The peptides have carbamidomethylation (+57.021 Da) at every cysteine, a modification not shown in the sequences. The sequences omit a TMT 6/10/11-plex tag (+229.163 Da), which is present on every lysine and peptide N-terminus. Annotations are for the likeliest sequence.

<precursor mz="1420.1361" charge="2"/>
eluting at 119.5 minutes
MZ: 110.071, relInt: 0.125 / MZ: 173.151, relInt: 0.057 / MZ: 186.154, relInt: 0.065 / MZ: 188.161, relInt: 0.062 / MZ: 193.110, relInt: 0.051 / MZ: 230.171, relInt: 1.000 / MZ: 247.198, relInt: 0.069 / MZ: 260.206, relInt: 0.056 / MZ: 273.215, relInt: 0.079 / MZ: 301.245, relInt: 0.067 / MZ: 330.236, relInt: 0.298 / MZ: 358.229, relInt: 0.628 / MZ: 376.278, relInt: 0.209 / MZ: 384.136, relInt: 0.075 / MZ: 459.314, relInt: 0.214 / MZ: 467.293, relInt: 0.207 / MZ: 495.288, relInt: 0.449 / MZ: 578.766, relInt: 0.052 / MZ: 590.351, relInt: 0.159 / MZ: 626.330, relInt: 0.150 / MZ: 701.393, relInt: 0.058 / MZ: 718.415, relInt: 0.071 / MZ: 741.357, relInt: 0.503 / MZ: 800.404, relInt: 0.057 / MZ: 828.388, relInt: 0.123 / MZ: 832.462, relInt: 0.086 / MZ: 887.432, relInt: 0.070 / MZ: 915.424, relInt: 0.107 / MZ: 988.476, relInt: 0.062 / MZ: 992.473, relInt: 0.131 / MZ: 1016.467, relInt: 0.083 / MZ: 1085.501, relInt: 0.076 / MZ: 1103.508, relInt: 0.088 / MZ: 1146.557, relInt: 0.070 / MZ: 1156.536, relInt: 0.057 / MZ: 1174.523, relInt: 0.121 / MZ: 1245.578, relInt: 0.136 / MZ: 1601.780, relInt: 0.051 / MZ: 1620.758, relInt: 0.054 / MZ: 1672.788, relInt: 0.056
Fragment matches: {"whole tag": 230.171, "b1+": 358.229, "b4+": 741.357, "b2+": 495.288, "a1+": 330.236, "y1+": 376.278, "a2+": 467.293, "y3-CH4SO+": 590.351, "b3+": 626.330, "b10+": 1245.578, "imm. H": 110.071, "b5+": 828.388, "b6+": 915.424, "b8+": 1103.508, "y5-CH4SO+": 832.462, "b7+": 1016.467, "b8-H2O+": 1085.501, "internal HMD": 384.136, "y4-CH4SO+": 718.415, "a6+": 887.432, "a7+": 988.476, "b9-H2O+": 1156.536}
Sequence: QHMDSSTSAASSSNYCNQM[Oxidation]MK
Estimated probability: 50%
Runners-up: QHMDSSTSAASSSNYCNQMM[Oxidation]K, 45%
Same sequence; the site is what is uncertain.
Protein match: Ribonuclease pancreatic (RNASE1, P61823)
Species: Bos taurus
Measured neutral mass: 2838.258 Da

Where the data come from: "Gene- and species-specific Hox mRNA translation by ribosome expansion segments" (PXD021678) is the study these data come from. The analysed material came from Mus musculus. Sample conditions: strain: C3H/10T1/2; material: cell lysate; extract: 4xS1m aptamer RNA pulldown, RNase A eluate. Peptides were produced with trypsin as the protease. The spectra come from LTQ Orbitrap Elite, and fragmentation was by HCD.